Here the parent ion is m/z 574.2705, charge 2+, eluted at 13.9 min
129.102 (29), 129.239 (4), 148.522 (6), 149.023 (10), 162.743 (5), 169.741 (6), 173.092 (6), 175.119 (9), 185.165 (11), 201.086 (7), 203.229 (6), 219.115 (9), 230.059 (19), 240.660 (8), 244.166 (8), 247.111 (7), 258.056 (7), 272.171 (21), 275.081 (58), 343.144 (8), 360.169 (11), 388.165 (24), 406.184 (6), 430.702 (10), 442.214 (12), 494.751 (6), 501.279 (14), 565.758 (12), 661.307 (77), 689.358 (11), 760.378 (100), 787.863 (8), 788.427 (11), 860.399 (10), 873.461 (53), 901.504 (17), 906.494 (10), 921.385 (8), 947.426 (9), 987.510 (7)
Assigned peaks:
mz,ion
175.119,y1 +R
272.171,y2 +P
501.279,y4 +TQ
661.307,y5 +C[+57.0215]
760.378,y6 +V
873.461,y7 +I
987.510,y8 +N
275.081,b2 +C[+57.0215]N
388.165,b3 +I
258.056,b2-NH3
360.169,a3
565.758,prec-NH3²⁺
Peptide call: C[+57.0215]NIVC[+57.0215]TQPR
Match probability: 99%
Modified residues: carbamidomethylation on C1 and carbamidomethylation on C5
Formula: C45H78N16O15S2
Theoretical neutral mass: 1146.5274 Da
Explained intensity: 60%
Bond coverage: 7 of 8
From protein: ATP-dependent RNA helicase DHX29 (DHX29, Q7Z478)
Protein positions: 623-631
Species: Homo sapiens
Observed mass: 1146.526 Da

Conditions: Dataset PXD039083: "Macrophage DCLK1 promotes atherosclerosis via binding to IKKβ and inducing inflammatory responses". The sample was obtained from Homo sapiens. Experimental condition: strain: HEK293T; material: cell lysate immunoprecipitate; genotype: Flag-DCLK1 overexpression; extract: co-immunoprecipitation. Cleaved with trypsin. Run on Q Exactive Plus, fragmented with HCD.